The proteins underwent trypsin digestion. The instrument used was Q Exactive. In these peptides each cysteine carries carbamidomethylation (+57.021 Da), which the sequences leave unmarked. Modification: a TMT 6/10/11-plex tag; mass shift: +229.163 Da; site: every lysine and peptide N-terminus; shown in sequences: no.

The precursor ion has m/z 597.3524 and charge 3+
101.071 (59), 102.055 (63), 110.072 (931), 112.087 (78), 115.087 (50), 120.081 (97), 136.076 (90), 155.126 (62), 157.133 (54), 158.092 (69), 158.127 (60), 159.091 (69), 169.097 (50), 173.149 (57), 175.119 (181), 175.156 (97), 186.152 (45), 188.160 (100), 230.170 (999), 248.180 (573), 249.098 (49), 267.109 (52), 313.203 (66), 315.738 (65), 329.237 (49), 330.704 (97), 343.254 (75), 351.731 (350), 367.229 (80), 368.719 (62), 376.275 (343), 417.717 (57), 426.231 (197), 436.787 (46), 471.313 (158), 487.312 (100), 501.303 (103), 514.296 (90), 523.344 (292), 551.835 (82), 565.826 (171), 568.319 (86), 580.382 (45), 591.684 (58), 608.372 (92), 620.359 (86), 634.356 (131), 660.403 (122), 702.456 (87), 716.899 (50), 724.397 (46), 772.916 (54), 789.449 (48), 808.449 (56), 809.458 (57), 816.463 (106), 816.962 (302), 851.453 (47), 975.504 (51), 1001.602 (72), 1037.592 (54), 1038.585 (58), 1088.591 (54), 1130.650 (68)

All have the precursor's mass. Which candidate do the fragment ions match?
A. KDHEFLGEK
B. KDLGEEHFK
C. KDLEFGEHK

B; KDLGEEHFK. The counts of b and y ions that match are 4 for A, 15 for B and 5 for C.

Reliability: almost certain
Assigned peaks:
- y1, 376.275
- y2, 523.344
- y3, 660.403
- y3++, 330.704
- y4, 789.449
- y6, 975.504
- y7, 1088.591
- b2, 702.456
- b2++, 351.731
- b4++, 436.787
- b5, 1001.602
- b5++, 501.303
- b6, 1130.650
- b6++, 565.826
- b7++, 634.356
- parent-NH3+++, 591.684
- imm E, 102.055
- imm H, 110.072
- imm F, 120.081
- tag ion, 230.170